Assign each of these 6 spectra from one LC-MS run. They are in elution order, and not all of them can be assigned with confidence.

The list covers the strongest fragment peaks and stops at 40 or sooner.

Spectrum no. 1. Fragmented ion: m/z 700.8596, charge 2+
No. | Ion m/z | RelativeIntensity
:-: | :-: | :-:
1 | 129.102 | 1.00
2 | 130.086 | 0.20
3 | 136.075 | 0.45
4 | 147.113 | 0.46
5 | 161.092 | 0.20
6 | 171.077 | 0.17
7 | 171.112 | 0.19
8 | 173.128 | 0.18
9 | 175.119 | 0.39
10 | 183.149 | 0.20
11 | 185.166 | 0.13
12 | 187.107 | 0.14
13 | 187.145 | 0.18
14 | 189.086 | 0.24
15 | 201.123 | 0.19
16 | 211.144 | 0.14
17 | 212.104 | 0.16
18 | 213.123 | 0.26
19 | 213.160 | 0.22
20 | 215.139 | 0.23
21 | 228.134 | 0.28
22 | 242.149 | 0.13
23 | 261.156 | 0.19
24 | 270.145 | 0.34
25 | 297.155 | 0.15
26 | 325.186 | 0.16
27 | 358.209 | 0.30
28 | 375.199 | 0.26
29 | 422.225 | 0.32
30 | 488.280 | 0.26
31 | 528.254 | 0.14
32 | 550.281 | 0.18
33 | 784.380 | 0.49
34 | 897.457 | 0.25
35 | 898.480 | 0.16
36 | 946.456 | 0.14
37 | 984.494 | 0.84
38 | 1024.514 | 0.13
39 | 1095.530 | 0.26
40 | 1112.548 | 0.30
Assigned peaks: 129.102 = y1-H2O, 130.086 = y1-NH3, 147.113 = y1, 161.092 = a2, 171.077 = b2-H2O, 173.128 = internal SL-CO, 187.107 = internal SV, 189.086 = b2, 201.123 = internal SL, 228.134 = internal VQ, 270.145 = b3-H2O, 422.225 = y4, 550.281 = y5, 784.380 = y7, 897.457 = y8, 984.494 = y9, 1095.530 = y10-NH3, 1112.548 = y10
Proposed sequence: TSVQSLSFQSSTK selected as M+1 (0.99)

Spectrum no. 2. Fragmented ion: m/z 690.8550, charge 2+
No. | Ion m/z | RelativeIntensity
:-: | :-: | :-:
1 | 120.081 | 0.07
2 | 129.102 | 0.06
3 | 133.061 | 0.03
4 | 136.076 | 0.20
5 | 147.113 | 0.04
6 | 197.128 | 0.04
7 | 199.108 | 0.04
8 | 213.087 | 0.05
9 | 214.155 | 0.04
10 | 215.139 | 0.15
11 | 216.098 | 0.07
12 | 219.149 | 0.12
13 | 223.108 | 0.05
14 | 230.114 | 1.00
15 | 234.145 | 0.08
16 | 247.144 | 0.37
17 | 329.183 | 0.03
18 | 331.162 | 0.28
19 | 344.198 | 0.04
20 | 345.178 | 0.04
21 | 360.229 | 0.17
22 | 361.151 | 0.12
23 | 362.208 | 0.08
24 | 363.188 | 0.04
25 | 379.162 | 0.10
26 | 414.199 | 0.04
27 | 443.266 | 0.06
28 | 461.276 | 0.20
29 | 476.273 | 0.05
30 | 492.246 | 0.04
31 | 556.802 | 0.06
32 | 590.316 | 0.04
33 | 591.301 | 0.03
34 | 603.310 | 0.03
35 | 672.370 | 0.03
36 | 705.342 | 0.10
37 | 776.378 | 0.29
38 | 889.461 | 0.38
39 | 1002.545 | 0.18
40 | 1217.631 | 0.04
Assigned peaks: 129.102 = y1-H2O, 136.076 = imm. Y, 147.113 = y1, 223.108 = a2, 234.145 = y2, 329.183 = internal SQI, 345.178 = y3-H2O, 361.151 = b3-H2O, 363.188 = y3, 379.162 = b3, 414.199 = internal LANN(deam), 476.273 = y4, 492.246 = b4, 556.802 = y10-H2O++, 591.301 = y5, 705.342 = y6, 776.378 = y7, 889.461 = y8, 1002.545 = y9, 1217.631 = y11
Proposed sequence: YSQILANN(deam)LESK (0.50) or YSQILAN(deam)NLESK (0.50)
Same sequence; the site is what is uncertain.

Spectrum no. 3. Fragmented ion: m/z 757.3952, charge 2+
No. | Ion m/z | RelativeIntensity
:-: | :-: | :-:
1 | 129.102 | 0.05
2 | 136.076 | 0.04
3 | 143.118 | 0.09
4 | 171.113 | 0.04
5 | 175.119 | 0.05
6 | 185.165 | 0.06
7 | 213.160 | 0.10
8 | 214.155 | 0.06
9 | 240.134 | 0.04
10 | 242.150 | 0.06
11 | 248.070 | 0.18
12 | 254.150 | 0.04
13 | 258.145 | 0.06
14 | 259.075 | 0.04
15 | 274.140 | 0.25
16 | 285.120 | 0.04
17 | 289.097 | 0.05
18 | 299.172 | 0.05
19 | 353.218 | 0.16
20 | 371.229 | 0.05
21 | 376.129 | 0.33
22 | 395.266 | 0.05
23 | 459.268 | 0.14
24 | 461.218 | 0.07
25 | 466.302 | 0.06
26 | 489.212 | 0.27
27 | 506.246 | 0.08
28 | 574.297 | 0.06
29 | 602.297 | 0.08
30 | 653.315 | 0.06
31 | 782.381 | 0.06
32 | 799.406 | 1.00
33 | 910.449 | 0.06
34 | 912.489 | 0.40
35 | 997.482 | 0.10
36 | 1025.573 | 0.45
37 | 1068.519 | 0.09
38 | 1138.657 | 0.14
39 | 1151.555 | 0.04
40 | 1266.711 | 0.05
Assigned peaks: 175.119 = y1, 214.155 = internal QL-CO, 242.150 = internal QL, 248.070 = b2, 289.097 = internal C(cam)Q, 376.129 = b3, 459.268 = y4, 461.218 = a4, 489.212 = b4, 574.297 = y5, 602.297 = b5, 782.381 = y7-NH3, 799.406 = y7, 912.489 = y8, 1025.573 = y9, 1138.657 = y10, 1266.711 = y11
Proposed sequence: SC(cam)QLIIPQN(deam)QVGR (0.98)

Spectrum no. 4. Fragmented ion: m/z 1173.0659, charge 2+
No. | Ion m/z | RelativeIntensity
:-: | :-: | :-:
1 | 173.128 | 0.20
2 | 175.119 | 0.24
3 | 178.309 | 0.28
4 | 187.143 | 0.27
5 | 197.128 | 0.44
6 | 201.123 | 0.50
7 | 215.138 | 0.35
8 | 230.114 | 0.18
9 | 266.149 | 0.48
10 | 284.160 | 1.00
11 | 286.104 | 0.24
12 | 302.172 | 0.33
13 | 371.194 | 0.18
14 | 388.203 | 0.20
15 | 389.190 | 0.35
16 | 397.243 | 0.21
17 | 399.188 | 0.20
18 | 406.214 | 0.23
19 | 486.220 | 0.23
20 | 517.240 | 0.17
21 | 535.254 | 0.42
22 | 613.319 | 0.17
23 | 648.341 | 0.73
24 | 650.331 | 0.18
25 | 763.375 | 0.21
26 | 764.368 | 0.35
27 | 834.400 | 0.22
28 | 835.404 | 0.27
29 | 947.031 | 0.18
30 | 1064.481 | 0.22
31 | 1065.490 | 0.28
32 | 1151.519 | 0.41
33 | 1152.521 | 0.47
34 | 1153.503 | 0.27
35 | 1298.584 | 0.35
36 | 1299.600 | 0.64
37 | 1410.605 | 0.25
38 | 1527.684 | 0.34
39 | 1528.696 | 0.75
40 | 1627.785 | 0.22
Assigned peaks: 173.128 = internal SL-CO, 187.143 = a2, 197.128 = b2-H2O, 201.123 = internal SL, 215.138 = b2, 230.114 = internal TQ, 284.160 = b3-H2O, 302.172 = b3, 371.194 = internal LEQ, 388.203 = y3-H2O, 389.190 = y3-NH3, 397.243 = b4-H2O, 406.214 = y3, 486.220 = internal DLEQ, 517.240 = y4-H2O, 535.254 = y4, 613.319 = b6-H2O, 648.341 = y5, 763.375 = y6, 764.368 = y13++, 834.400 = y7, 835.404 = y7 M+1, 1064.481 = y9, 1065.490 = y19++, 1151.519 = y10, 1152.521 = y10 M+1, 1298.584 = y11, 1527.684 = y13, 1528.696 = y13 M+1
Proposed sequence: LTSLTN(deam)SVTQFSTEADLEQMK selected as M+1 (0.65) or LTSLTNSVTQ(deam)FSTEADLEQMK selected as M+1 (0.25)

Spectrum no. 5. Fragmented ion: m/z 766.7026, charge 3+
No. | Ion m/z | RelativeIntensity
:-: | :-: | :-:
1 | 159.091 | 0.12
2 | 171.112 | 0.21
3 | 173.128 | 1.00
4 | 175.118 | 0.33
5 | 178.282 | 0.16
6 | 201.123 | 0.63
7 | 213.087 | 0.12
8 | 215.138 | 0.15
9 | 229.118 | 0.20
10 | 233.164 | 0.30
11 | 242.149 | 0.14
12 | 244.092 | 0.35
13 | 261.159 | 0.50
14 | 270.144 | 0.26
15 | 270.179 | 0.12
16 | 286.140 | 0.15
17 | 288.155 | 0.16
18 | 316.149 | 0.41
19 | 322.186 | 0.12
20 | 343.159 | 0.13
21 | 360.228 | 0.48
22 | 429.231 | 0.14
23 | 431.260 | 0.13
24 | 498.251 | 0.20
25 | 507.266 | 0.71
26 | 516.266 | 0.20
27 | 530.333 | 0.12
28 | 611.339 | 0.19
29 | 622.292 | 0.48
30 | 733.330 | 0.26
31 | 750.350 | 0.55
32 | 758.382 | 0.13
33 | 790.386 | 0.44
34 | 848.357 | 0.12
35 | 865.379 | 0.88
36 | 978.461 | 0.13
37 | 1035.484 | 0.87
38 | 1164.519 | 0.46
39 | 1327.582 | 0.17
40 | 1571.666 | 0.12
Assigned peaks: 171.112 = internal GL, 173.128 = a2, 175.118 = y1, 201.123 = b2, 229.118 = internal LD, 244.092 = internal DQ, 270.144 = b3-H2O, 286.140 = internal GLN(deam), 288.155 = b3, 316.149 = internal SLD, 322.186 = y2, 343.159 = internal VDQ, 429.231 = internal LSLD, 498.251 = b5-H2O, 507.266 = y4, 516.266 = b5, 611.339 = b6-H2O, 622.292 = y5, 733.330 = y6-NH3, 750.350 = y6, 848.357 = y7-NH3, 865.379 = y7, 978.461 = y8, 1035.484 = y9, 1164.519 = y10, 1327.582 = y11
Proposed sequence: SLSLDIVDQYEGLN(deam)QN(deam)GQFR (0.99)

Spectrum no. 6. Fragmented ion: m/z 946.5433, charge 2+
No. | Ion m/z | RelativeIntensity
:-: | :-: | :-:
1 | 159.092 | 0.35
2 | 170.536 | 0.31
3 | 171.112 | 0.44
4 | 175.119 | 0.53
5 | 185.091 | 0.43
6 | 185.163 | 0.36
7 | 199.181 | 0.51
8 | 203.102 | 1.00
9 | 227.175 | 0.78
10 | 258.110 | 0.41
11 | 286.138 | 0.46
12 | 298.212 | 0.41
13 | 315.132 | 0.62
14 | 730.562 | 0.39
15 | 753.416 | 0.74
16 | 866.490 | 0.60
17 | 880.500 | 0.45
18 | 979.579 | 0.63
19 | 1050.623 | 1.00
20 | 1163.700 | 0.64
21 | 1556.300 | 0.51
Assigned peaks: 171.112 = internal AV, 185.091 = y2-H2O, 199.181 = a2, 203.102 = y2, 227.175 = b2, 286.138 = internal EGV, 298.212 = b3, 979.579 = b10, 1050.623 = b11, 1163.700 = b12
Proposed sequence: ILAPTLAEAVALLQEGVSP (0.90)

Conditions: Cleaved with trypsin. Note that the instrument was Orbitrap Fusion Lumos.